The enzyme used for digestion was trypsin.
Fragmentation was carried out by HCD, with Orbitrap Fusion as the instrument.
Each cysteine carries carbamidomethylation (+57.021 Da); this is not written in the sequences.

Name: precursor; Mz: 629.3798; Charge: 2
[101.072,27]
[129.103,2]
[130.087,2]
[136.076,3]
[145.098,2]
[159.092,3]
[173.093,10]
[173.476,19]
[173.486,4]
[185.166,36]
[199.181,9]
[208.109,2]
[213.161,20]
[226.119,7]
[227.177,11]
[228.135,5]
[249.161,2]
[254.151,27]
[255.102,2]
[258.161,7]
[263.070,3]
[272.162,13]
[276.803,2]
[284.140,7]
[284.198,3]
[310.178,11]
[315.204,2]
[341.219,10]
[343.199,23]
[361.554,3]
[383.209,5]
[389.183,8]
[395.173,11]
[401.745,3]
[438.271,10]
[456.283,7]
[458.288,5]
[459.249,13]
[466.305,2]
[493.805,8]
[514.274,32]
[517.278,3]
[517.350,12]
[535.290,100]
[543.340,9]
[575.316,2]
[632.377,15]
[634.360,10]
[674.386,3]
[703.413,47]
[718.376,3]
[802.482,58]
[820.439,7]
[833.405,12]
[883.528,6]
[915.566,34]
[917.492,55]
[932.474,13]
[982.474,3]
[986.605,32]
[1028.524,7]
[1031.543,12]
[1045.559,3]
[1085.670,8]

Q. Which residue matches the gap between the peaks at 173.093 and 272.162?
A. The gap amounts to 99.069; the matching residue is valine (V) at residue mass 99.068.

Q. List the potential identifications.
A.
#1 ATVALVADTLRK | confident, 99%

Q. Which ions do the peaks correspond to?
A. y4 = 517.350, y5 = 632.377, y6 = 703.413, y7 = 802.482, y7++ = 401.745, y8 = 915.566, y8++ = 458.288, y9 = 986.605, y9++ = 493.805, y10 = 1085.670, y10++ = 543.340, b2 = 173.093, b3 = 272.162, b4 = 343.199, b5 = 456.283, y1-H2O = 129.103, y1-NH3 = 130.087, b3-H2O = 254.151, b5-H2O = 438.271, a2 = 145.098, a4 = 315.204, internal VAL = 284.198
Likely co-fragmented peptide: LVQPWVPQYK, 2+, precursor 629.35. Ions: b2 = 213.161, y2 = 310.178, b3 = 341.219, y4 = 535.290, y5 = 634.360, y6 = 820.439, y7 = 917.492, y8 = 1045.559